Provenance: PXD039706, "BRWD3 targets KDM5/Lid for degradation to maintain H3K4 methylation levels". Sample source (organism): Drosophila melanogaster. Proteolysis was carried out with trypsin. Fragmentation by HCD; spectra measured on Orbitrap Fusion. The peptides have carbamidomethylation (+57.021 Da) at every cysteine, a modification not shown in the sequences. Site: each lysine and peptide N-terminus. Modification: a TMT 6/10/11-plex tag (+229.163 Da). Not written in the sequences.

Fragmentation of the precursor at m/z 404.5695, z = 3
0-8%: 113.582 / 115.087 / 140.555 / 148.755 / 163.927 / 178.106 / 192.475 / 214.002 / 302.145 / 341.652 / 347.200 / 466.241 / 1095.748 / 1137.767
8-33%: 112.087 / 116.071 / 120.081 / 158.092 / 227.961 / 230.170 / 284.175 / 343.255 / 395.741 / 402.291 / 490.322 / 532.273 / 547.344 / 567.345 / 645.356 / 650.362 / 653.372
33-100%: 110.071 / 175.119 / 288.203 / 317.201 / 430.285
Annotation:
- y1+ +R, 175.119
- y2+ +L, 288.203
- y4+ +ED, 532.273
- y5+ +I, 645.356
- b1+ +S, 317.201
- b2+ +I, 430.285
- b3+ +H, 567.345
- b3++, 284.175
- y1-NH3+, 158.092
- a2+, 402.291
- immonium H, 110.071
- immonium R-NH3, 112.087
- intact tag, 230.170
Match: SIHIEDLR 99%
Mods: only the fixed ones
Monoisotopic mass: 1210.6873 Da
Precursor error: -0.5 ppm
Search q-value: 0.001
From protein: Glucose-methanol-choline oxidoreductase N-terminal domain-containing protein (Dm GMCgamma1, Q9VY02)
Measured neutral mass: 1210.687 Da